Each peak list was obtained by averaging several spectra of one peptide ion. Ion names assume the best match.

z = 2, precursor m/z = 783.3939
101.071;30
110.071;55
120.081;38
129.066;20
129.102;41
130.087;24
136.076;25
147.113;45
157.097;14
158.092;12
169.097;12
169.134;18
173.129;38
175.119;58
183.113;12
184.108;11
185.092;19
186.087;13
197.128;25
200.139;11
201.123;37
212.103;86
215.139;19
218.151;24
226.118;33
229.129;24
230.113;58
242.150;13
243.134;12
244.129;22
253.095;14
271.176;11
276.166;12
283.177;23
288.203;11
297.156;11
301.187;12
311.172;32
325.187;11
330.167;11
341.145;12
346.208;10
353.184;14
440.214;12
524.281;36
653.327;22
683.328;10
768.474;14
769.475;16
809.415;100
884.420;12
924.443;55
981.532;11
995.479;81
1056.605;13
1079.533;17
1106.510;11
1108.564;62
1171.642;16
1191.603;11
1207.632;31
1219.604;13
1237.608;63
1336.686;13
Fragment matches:
- y1, 175.119
- y4, 524.281
- y5, 653.327
- y7, 809.415
- y8, 924.443
- y9, 995.479
- y10, 1108.564
- y11, 1237.608
- y12, 1336.686
- b2, 129.066
- b3, 230.113
- y1-NH3, 158.092
- y11-H2O, 1219.604
- b3-H2O, 212.103
- b4-H2O, 311.172
- b5-H2O, 440.214
- a2, 101.071
- int(GV-CO), 129.102
- int(GV), 157.097
- int(TV-CO), 173.129
- int(TV-H2O), 183.113
- int(TV), 201.123
- int(EL-CO), 215.139
- int(EL), 243.134
- int(TVE), 330.167
- immonium Y, 136.076
Candidates:
#1 GATVELADGVEGYL[Oxidation]R [99%]
PTMs: oxidation on L14 | Monoisotopic mass: 1564.7733 Da | Bonds covered: 10 of 14 | Protein: Small ribosomal subunit protein bS1 (rpsA, P0AG67) | Residues: 465-479

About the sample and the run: Sample: Escherichia coli. Fragmented using HCD.